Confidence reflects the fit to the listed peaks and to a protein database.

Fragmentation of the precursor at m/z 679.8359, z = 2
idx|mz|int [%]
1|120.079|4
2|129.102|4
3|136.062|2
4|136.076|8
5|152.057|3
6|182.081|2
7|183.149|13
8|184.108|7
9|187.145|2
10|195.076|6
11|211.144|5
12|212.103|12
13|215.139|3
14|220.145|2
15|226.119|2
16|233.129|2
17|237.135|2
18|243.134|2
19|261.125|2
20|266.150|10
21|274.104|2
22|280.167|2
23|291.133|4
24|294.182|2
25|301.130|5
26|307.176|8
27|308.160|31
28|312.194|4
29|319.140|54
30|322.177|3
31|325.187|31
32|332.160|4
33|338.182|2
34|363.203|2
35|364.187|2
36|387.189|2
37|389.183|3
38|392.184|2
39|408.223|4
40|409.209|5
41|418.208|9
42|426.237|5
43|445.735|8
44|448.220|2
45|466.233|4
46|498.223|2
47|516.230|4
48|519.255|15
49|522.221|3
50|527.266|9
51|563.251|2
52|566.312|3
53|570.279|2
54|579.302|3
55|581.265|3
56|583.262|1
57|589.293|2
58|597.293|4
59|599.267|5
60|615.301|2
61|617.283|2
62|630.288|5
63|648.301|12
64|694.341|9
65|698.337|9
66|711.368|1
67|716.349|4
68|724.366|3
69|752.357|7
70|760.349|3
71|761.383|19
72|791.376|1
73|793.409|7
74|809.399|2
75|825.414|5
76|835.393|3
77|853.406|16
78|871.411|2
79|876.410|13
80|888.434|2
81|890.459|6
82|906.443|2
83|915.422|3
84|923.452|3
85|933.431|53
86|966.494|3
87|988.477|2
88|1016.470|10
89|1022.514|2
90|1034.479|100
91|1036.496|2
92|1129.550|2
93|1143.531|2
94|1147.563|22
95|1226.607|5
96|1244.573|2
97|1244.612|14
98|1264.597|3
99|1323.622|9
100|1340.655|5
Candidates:
#1 NPITGDLETVHY - 99%
Modified residues: none | Monoisotopic mass: 1357.6514 Da | Matched intensity: 71% | Bonds covered: 11 of 11 | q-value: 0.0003 | Residues whose order the peaks leave open: none
Matched peaks: 136.076 (imm Y), 182.081 (y1), 183.149 (int. PI-CO), 184.108 (a2), 187.145 (int. IT-CO), 195.076 (b2-NH3), 211.144 (int. PI), 212.103 (b2), 215.139 (int. IT), 237.135 (int. VH), 243.134 (int. LE), 274.104 (int. TGD), 294.182 (int. PIT-H2O), 301.130 (y2-H2O), 307.176 (b3-H2O), 308.160 (b3-NH3), 312.194 (int. PIT), 319.140 (y2), 325.187 (b3), 338.182 (int. TVH), 387.189 (int. ITGD), 408.223 (b4-H2O), 409.209 (b4-NH3), 418.208 (y3), 426.237 (b4), 466.233 (b5-NH3), 519.255 (y4), 589.293 (b11++), 630.288 (y5-H2O), 648.301 (y5), 694.341 (b7-NH3), 711.368 (b7), 761.383 (y6), 876.410 (y7), 915.422 (y8-H2O), 923.452 (b9-H2O), 933.431 (y8), 1016.470 (y9-H2O), 1022.514 (b10-H2O), 1034.479 (y9), 1129.550 (y10-H2O), 1147.563 (y10), 1226.607 (y11-H2O), 1244.612 (y11)

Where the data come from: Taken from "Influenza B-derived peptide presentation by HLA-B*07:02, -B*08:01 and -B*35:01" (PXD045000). In terms of species, the sample is from Homo sapiens. Sample details: strain: C1R.B*35:01; material: B-lymphoblastoid cells; genotype: transfected with HLA-B*35:01; treatment: uninfected; extract: HLA class I peptides immunopurified with W6/32 antibody; fraction: pool 1. Sample preparation did not include digestion with a protease. Instrument = Q Exactive.